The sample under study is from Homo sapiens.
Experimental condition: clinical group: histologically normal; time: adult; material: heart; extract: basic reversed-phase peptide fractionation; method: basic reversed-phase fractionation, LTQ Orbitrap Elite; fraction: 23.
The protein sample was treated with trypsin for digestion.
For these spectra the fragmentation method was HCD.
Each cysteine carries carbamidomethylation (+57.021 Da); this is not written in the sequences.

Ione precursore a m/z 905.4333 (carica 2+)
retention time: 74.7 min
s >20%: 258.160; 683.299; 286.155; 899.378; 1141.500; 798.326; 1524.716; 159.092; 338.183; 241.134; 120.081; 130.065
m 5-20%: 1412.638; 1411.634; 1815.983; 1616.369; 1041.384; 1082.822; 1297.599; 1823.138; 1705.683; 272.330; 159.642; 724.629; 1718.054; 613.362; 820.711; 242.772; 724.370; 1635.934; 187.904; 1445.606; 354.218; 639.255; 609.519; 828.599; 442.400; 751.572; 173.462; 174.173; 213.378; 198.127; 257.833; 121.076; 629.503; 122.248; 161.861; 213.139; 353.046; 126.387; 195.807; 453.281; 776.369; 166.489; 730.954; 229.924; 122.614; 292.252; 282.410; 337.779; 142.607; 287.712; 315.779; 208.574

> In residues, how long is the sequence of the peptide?
The peptide is 15 residues long.

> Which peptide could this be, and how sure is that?
- WVLNGVELTN(+0.98)SEEYR (99%)

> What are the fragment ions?
338.18 y2; 683.30 y5; 798.33 y6; 899.38 y7; 1141.50 y9; 1297.60 y11; 1411.63 y12; 1524.72 y13; 286.16 b2; 258.16 a2; 159.09 immonium W; 1412.64 y12 iso1